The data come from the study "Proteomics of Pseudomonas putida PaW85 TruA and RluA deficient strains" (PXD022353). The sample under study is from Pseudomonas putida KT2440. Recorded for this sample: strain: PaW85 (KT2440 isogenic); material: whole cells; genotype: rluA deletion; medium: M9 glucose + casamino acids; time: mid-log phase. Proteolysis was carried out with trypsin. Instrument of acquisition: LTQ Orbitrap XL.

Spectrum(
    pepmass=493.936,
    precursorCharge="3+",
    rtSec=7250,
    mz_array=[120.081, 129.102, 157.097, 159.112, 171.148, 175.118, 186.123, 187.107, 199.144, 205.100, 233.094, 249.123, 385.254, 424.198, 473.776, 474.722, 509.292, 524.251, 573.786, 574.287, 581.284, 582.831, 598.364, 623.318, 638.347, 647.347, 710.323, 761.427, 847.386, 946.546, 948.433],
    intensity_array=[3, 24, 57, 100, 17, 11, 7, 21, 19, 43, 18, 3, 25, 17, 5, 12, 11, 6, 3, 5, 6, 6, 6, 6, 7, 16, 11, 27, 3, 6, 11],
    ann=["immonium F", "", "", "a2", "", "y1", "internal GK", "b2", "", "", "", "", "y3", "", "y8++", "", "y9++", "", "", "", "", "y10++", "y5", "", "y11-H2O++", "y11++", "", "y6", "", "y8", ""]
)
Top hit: SVEFAGKYNVPLR (0.99)
Modified residues: none
Formula: C68H106N18O19
Intensity explained: 49%
Bonds covered: 8 of 12
From protein: Aspartate kinase (PP_4473, Q88EI9)
Protein positions: 215-227
Organism: Pseudomonas putida
Precursor neutral mass: 1478.786 Da
Order not shown by the fragments: S1-V2, G6-K7, N9-V10, P11-L12
Probably co-isolated: TMVVVTHEMGFAR (3+, m/z 493.25): 233.094 [b2], 581.284 [y5], 710.323 [y6], 847.386 [y7], 948.433 [y8]